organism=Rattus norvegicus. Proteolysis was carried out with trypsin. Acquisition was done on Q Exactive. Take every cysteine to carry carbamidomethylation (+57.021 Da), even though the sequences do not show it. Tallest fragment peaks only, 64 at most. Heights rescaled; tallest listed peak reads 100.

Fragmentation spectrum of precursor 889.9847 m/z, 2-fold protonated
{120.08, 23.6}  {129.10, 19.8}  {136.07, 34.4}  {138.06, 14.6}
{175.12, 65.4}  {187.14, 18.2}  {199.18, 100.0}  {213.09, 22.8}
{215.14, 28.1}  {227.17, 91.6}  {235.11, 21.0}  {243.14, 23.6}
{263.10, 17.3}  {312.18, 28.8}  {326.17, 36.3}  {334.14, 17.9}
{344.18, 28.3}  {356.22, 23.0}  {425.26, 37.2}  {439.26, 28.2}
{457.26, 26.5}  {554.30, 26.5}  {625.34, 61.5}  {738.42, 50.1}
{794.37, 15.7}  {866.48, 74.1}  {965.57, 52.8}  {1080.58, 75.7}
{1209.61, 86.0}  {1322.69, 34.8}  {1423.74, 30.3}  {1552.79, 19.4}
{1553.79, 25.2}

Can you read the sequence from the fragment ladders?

The precursor's neutral mass is 1777.955 Da, given m/z 889.9847 and charge 2+.

Series: y; read from: C-terminus; start: water plus a proton (19.018):
y1 175.12: +156.10 = R
y2 312.18: +137.06 = H
y3 425.26: +113.08 = L/I
y4 554.30: +129.04 = E
y5 625.34: +71.04 = A
y6 738.42: +113.08 = L/I
y7 866.48: +128.06 = Q
y8 965.57: +99.09 = V
The last y ion falls 813.39 short of MH+, which corresponds to unidentified residues

With a proton (1.007) as the starting point, the b ladder from the N-terminus reads:
b2 227.17: +226.16 = tentatively L/I + L/I
b3 356.22: +129.05 = E
b4 457.26: +101.04 = T

Joining the ladders at b 457.26 and y 965.57: 357.14 = unidentified residues

These steps get as far as <226.16>ET<357.14>VQLAELHR, leaving the gaps open. Any L could be I.

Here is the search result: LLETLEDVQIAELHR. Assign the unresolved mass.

226.16 Da is LL, whose residues add up to 226.168.
357.14 Da is LED, whose residues add up to 357.154.
Its calculated mass is 1777.957 Da, and the precursor gives 1777.955.

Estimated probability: 0.99
Fragment assignments: y1 175.12; TL-CO internal 187.14; a2 199.18; TL internal 215.14; b2 227.17; LE internal 243.14; y2 312.18; LET-H2O internal 326.17; LET internal 344.18; b3 356.22; y3 425.26; b4-H2O 439.26; b4 457.26; y4 554.30; y5 625.34; y6 738.42; y7 866.48; y8 965.57; y9 1080.58; y10 1209.61; y11 1322.69; y12 1423.74; y13 1552.79; y13 13C 1553.79